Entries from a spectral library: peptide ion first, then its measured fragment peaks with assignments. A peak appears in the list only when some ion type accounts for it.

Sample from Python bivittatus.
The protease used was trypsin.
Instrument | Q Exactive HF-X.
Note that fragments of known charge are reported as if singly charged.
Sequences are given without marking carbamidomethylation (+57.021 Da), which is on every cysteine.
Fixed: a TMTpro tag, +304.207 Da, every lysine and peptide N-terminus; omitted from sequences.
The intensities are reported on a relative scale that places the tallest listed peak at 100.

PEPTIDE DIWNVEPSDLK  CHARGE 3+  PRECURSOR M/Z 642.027
157.097 9 (int PS-28)
159.092 32 (imm(W))
185.092 8 (int PS)
186.124 4 (int NV-28)
201.123 3 (int VE-28)
203.066 2 (int SD)
214.119 3 (int NV)
229.118 3 (int VE)
282.108 6 (int PSD-18)
300.119 20 (int PSD)
301.129 4 (int WN)
305.214 11 (tag ion)
413.203 3 (int VEPS)
420.241 37 (b1)
451.320 68 (y1)
505.331 7 (a2)
533.326 70 (b2)
564.404 33 (y2)
679.431 24 (y3)
691.410 11 (a3)
719.405 49 (b3)
766.463 29 (y4)
805.453 13 (a4)
833.448 100 (b4)
845.506 7 (y5-18)
863.516 87 (y5)
904.521 2 (a5)
905.524 2 (a5 isotope)
932.516 9 (b5)
1033.562 3 (a6)
1044.533 2 (b6-17)
1061.559 20 (b6)
Match confidence: 99%

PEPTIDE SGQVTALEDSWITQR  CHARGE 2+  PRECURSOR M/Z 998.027
159.092 3 (imm(W))
175.119 8 (y1)
286.151 2 (y2-17)
303.177 2 (y2)
305.214 5 (tag ion)
364.251 1 (a1)
387.198 3 (y3-17)
392.246 7 (b1)
404.225 3 (y3)
449.267 2 (b2)
517.309 2 (y4)
549.332 2 (a3)
648.400 3 (a4)
676.395 8 (b4)
703.389 2 (y5)
777.442 5 (b5)
790.420 35 (y6)
830.468 1 (b6-18)
848.480 5 (b6)
905.448 7 (y7)
961.564 6 (b7)
1034.488 3 (y8)
1090.606 3 (b8)
1147.575 5 (y9)
1205.633 8 (b9)
1218.610 5 (y10)
1274.655 1 (b10-18)
1292.665 3 (b10)
1319.658 10 (y11)
1418.726 5 (y12)
1460.733 2 (b11-18)
1546.785 1 (y13)
1591.826 1 (b12)
1603.806 6 (y14)
1995.043 100 (precursor)
Match confidence: 99%